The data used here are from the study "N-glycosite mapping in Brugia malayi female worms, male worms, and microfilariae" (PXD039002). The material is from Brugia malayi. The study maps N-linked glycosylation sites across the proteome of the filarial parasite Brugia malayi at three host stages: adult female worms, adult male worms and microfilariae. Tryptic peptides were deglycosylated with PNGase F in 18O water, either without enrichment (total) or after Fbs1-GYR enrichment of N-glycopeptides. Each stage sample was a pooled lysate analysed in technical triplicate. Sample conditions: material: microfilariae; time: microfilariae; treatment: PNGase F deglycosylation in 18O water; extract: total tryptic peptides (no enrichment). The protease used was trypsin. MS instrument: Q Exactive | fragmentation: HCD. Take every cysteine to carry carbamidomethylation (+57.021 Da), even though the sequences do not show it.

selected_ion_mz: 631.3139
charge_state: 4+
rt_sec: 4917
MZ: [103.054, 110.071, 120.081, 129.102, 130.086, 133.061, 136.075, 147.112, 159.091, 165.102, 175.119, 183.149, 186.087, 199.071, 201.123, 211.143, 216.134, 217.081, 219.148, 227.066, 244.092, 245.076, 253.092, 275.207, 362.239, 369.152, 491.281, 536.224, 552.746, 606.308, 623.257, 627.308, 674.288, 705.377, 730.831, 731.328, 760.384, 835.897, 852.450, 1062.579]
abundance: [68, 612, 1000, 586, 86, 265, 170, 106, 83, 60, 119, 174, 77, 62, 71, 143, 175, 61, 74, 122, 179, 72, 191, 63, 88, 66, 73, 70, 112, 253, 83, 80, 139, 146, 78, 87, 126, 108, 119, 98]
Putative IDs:
1) DQSGSHISPWHDIPLFVDESKK	90%
Precursor error: +1.1 ppm
Explained intensity: 83%
Bond coverage: 10 of 21
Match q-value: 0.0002
Protein: inorganic diphosphatase (bma-pyp-1, A0A0H5S079)
Observed mass: 2521.226 Da
Order not shown by the fragments: D1-Q2, S3-D12, P14-L15
Peak labels: 147.112 is y1 +K | 275.207 is y2 +K | 362.239 is y3 +S | 491.281 is y4 +E | 606.308 is y5 +D | 705.377 is y6 +V | 852.450 is y7 +F | 1062.579 is y9 +PL | 760.384 is y20^3+ | 244.092 is b2 +DQ | 674.288 is b12^2+ | 730.831 is b13^2+ +I | 835.897 is b15^2+ +PL | 129.102 is y1-H2O | 130.086 is y1-NH3 | 227.066 is b2-NH3 | 183.149 is internal IP-CO | 199.071 is internal ES-H2O | 201.123 is internal IS | 211.143 is internal IP | 216.134 is internal SK | 217.081 is internal ES | 245.076 is internal DE | 253.092 is internal HD | 369.152 is internal SGSH | 536.224 is internal PWHD | 110.071 is immonium H | 120.081 is immonium F | 159.091 is immonium W | 731.328 is b13^2+ iso1